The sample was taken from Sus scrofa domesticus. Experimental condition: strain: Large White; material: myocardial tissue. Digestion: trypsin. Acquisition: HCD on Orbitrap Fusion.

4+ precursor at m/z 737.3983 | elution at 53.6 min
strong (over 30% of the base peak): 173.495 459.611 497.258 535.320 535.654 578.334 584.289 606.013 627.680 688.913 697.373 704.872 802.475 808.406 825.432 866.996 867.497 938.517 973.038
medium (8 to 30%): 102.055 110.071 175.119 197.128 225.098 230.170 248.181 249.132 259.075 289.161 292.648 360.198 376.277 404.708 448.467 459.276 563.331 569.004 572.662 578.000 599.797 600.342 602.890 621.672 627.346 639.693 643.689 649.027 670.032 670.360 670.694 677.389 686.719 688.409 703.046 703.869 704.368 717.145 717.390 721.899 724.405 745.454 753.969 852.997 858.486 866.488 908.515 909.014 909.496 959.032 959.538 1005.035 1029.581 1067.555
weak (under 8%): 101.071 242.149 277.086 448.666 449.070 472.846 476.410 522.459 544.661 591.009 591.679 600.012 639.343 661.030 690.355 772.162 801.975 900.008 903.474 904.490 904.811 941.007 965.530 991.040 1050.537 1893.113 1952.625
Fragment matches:
175.119 y1
289.161 y2
360.198 y3
497.258 y4
249.132 y4++
584.289 y5
292.648 y5++
697.373 y6
825.432 y7
938.517 y8
1067.555 y9
472.846 b2++
602.890 b4++
688.913 b6++
459.611 b6+++
745.454 b7++
802.475 b8++
535.320 b8+++
866.996 b9++
578.334 b9+++
627.346 b10+++
1005.035 b11++
670.360 b11+++
808.406 y7-NH3
404.708 y7-NH3++
1050.537 y9-NH3
858.486 b9-NH3++
225.098 internal SH
242.149 internal IQ
259.075 internal EM[Oxidation]-H2O
277.086 internal EM[Oxidation]
101.071 imm. Q
102.055 imm. E
110.071 imm. H
230.170 tag ion
535.654 b8+++ 13C
627.680 b10+++ 13C
670.694 b11+++ 13C
867.497 b9++ 13C
Likeliest peptide: [TMT6plex]-K[TMT6plex]K[TMT6plex]MEGDLNEM[Oxidation]EIQLSHANR (99%)
Mods: a TMT 6/10/11-plex tag on the N-terminus, a TMT 6/10/11-plex tag on K1, a TMT 6/10/11-plex tag on K2 and oxidation on M10
Theoretical neutral mass: 2945.5671 Da
Error: -1.0 ppm
Bond coverage: 15 of 18
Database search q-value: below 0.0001